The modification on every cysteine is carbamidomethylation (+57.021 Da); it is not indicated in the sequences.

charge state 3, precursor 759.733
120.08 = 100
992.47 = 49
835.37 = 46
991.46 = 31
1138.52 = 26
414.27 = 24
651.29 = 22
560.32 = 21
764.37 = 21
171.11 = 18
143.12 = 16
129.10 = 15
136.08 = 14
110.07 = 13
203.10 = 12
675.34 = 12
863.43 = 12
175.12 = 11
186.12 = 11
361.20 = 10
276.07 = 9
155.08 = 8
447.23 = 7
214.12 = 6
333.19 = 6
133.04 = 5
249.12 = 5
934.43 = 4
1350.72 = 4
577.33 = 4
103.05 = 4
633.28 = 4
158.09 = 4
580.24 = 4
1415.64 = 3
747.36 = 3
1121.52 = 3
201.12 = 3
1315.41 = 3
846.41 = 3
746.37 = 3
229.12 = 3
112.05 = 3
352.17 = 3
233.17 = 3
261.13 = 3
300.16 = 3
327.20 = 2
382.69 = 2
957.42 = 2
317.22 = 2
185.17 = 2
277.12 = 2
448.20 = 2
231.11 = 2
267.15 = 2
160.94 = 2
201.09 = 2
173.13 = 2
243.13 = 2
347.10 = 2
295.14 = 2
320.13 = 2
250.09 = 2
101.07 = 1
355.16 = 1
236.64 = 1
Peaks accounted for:
y3 +GLK 317.22
y4 +P 414.27
y5 +Y 577.33
y12 1350.72
b2 +VA 171.11
b3 +E 300.16
b4 +F 447.23
b5 +L 560.32
y1-H2O 129.10
a2 143.12
imm. H 110.07
imm. F 120.08
imm. Y 136.08
Peptide: VAEFLETHPALESIYYPGLK
P(correct): 90%
Other possibilities: none
Formula: C108H161N23O31; Monoisotopic mass: 2276.1729 Da; Explained intensity: 38%; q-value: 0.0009; Measured neutral mass: 2276.177 Da

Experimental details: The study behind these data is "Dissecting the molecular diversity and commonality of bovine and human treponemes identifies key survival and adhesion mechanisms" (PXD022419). Conditions of this sample: organism: Treponema pedis; material: cell pellet. Digestion: trypsin. Measured on Q Exactive.